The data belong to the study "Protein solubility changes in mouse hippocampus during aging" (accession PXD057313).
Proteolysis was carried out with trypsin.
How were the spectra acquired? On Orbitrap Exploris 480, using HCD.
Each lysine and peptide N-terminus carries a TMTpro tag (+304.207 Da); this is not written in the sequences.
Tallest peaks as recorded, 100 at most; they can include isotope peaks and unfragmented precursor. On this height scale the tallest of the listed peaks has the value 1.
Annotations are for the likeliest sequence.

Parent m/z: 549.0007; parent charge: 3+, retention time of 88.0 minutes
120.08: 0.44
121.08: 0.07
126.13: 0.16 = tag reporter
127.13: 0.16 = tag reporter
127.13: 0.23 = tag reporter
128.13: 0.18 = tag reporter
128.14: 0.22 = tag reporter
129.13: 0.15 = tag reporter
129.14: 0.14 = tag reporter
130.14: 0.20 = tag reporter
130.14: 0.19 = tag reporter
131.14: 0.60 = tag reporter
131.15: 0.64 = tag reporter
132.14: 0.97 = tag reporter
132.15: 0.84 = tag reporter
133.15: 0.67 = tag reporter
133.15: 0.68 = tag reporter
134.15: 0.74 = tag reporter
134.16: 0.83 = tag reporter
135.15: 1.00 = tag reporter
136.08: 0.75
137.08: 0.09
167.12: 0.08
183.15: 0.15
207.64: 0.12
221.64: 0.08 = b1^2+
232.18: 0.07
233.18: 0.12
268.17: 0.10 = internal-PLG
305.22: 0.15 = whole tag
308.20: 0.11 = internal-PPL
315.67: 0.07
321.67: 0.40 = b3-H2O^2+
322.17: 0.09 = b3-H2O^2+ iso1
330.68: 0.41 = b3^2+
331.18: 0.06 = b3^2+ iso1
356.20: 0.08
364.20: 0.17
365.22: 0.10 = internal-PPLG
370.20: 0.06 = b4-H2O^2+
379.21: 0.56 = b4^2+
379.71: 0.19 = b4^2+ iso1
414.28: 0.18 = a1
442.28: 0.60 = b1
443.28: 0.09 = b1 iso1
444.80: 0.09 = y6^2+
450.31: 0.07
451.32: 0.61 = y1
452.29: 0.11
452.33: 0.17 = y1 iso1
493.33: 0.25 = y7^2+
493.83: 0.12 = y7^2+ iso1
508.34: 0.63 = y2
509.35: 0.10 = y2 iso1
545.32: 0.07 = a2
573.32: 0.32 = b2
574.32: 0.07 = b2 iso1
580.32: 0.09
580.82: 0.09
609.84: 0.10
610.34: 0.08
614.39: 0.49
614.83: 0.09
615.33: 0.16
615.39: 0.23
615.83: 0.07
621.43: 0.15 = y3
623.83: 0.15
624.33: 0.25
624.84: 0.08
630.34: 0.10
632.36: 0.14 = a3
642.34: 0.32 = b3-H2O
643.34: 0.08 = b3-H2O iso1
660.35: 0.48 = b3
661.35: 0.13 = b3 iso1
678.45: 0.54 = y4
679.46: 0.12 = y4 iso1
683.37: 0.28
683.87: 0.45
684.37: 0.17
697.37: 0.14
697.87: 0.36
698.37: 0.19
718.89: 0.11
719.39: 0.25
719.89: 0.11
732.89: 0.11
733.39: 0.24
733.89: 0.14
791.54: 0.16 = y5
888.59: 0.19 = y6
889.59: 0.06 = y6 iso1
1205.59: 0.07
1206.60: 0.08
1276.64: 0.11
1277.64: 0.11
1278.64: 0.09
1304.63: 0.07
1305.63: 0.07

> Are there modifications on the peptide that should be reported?
Nope.

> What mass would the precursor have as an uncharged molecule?
The neutral mass is 1643.980 Da, from (m/z − 1.00728) × 3.

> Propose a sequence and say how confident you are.
HMSPPLGLGK (confidence 99%)

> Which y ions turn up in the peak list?
y1, y2, y3, y4, y5, y6 and y7.

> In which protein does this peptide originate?
Voltage-dependent N-type calcium channel subunit alpha-1B (Cacna1b, O55017), residues 1746 to 1755 (not unique: other genes encoding it, 1).